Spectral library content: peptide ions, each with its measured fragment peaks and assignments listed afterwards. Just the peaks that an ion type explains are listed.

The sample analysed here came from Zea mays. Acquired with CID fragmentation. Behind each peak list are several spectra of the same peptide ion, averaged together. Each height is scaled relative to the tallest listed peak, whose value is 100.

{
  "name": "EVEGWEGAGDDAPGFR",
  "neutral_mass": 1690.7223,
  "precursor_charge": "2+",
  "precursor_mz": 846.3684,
  "moz": [358.15,397.16,415.18,476.25,502.19,547.29,573.26,583.24,601.25,639.27,662.32,667.78,702.30,712.28,730.29,732.30,769.30,777.34,787.32,834.36,837.35,840.34,858.35,905.40,962.42,1091.46,1216.46,1277.53,1334.56,1335.56],
  "h": [8,9,14,60,15,22,34,25,39,6,15,14,8,14,44,46,13,16,13,81,22,10,28,28,100,61,12,8,10,10],
  "ion": ["b(3)","b(4)-H2O","b(4)","y(4)","int EGWE","y(5)","a(5)","b(5)-H2O","b(5)","y(12) 2+","y(6)","y(13) 2+","a(6)","b(6)-H2O","b(6)","y(14) 2+","b(7)-H2O","y(7)","b(7)","y(8)","precursor-H2O 2+","b(8)-H2O","b(8)","y(9)","y(10)","y(11)","b(12)","y(12)","y(13)","y(13) isotope"]
}
How sure: very high

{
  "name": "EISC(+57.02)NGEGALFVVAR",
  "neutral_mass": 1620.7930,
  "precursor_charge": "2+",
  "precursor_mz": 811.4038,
  "moz": [246.15,312.15,345.22,444.29,591.35,604.23,643.24,644.23,646.82,681.82,690.33,704.43,772.28,773.27,775.47,790.29,802.39,802.88,832.49,900.34,901.33,918.35,961.53,1018.55,1132.60,1379.66],
  "h": [17,13,35,34,55,14,16,19,20,18,53,54,13,13,24,22,20,32,100,14,14,12,22,53,28,10],
  "ion": ["y(2)","b(3)-H2O","y(3)","y(4)","y(5)","b(5)","b(6)-H2O","b(6)-NH3","y(12) 2+","y(13)-NH3 2+","y(13) 2+","y(6)","b(7)-H2O","b(7)-NH3","y(7)","b(7)","precursor-H2O 2+","precursor-NH3 2+","y(8)","b(9)-H2O","b(9)-H2O isotope","b(9)","y(9)","y(10)","y(11)","y(13)"]
}
How sure: very high